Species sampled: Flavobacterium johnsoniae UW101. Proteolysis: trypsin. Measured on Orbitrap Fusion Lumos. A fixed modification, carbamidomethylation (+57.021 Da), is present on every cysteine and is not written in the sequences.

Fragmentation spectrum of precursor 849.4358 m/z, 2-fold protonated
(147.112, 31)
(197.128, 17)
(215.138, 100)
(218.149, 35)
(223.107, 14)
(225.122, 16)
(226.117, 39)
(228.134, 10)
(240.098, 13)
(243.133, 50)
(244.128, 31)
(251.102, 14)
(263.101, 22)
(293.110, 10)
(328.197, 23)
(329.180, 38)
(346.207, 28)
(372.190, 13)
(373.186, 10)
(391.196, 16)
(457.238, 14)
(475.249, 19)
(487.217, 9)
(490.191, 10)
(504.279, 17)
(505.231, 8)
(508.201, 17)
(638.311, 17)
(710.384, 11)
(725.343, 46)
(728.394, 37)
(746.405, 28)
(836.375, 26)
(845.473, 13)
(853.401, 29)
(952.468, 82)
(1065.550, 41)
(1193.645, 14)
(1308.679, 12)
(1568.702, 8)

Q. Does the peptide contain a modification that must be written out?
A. The answer is no.

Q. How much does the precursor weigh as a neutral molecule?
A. 1696.857 Da, from (m/z − 1.00728) × 2.

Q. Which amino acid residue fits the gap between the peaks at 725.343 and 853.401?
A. The match is glutamine (Q): gap 128.058, residue mass 128.059.

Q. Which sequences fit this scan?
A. ELFDKIVQSYEQAK
Probability correct: 99%

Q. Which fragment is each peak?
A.
y1 147.112
a2 215.138
y2 218.149
internal SY-CO 223.107
b2-H2O 225.122
internal VQ 228.134
b2 243.133
internal DK 244.128
internal SY 251.102
internal FD 263.101
internal YE 293.110
y3-H2O 328.197
y3-NH3 329.180
y3 346.207
b3-H2O 372.190
internal FDK 391.196
y4-H2O 457.238
y4 475.249
b4-H2O 487.217
internal LFDK 504.279
b4 505.231
internal QSYE 508.201
y5 638.311
y6 725.343
b6-H2O 728.394
b6 746.405
y7-NH3 836.375
b7 845.473
y7 853.401
y8 952.468
y9 1065.550
y10 1193.645
y11 1308.679